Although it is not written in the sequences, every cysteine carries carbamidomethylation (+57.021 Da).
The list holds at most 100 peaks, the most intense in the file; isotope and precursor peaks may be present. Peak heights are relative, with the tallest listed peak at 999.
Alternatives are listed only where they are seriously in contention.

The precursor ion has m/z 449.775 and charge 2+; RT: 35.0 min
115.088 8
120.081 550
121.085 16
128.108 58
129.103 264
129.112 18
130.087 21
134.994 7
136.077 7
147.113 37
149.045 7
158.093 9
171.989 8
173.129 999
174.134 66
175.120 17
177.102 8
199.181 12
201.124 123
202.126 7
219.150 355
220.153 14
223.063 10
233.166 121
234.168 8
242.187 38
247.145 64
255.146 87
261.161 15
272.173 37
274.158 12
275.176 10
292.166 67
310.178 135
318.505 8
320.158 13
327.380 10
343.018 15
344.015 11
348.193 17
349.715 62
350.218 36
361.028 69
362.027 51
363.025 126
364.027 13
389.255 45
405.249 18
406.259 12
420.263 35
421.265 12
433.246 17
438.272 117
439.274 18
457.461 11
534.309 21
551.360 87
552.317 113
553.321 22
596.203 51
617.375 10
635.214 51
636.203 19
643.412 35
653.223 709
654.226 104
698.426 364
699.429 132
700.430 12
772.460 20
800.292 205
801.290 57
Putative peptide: SIFIKYK, probability 99%
PTMs: none
Monoisotopic mass: 897.5324 Da
Matched intensity: 60%
Backbone bonds with an ion: 6 of 6
Neutral mass: 897.535 Da
Order not fixed by the main ion series: none
Identified fragments: 120.081 [imm F], 121.085 [imm F iso1], 129.103 [y1-H2O], 130.087 [y1-NH3], 136.077 [imm Y], 147.113 [y1], 173.129 [a2], 174.134 [a2 iso1], 201.124 [b2], 202.126 [b2 iso1], 233.166 [IF-CO internal], 234.168 [IF-CO internal iso1], 242.187 [IK internal], 261.161 [IF internal], 292.166 [y2-H2O], 310.178 [y2], 348.193 [b3], 349.715 [y5 2+], 350.218 [y5 2+ iso1], 389.255 [FIK internal], 405.249 [IKY internal], 406.259 [y6 2+], 420.263 [y3-H2O], 421.265 [y3-H2O iso1], 438.272 [y3], 439.274 [y3 iso1], 551.360 [y4], 552.317 [FIKY internal], 553.321 [FIKY internal iso1], 698.426 [y5], 699.429 [y5 iso1], 700.430 [y5 iso2]

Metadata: Source organism: Homo sapiens. Protease: trypsin. Method used for fragmentation: HCD.